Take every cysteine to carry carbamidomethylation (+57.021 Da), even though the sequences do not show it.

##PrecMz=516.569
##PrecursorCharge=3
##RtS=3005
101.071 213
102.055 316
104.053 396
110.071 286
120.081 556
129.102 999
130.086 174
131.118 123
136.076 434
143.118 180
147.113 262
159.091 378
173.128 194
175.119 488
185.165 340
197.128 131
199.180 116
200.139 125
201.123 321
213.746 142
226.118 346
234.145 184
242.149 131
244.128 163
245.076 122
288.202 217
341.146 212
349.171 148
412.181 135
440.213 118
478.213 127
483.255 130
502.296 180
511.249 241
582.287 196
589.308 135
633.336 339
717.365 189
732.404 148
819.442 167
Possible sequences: {"APQDVAMEDLEDKS": "good, 90%"}
Mods: none
Elemental formula: C63H102N16O27S
Source protein: Uncharacterized protein C11orf98 homolog (Q9D937)
Organism: Mus musculus
Peak identities: 101.071 (Q immonium), 102.055 (E immonium), 104.053 (M immonium), 234.145 (y2), 349.171 (y3), 412.181 (b4), 478.213 (y4), 483.255 (a5), 511.249 (b5), 582.287 (b6)

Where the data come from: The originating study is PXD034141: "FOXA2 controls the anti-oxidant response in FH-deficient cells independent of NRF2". This sample is of Mus musculus origin. The sample: strain: Fh1-/- clone 1 cell line; material: cells; genotype: Fh1 knockout; time: 48 hours culture; extract: RIME immunoprecipitation, on-bead tryptic digest. Proteolysis was carried out with trypsin. The spectra come from Q Exactive HF, and fragmentation was by HCD.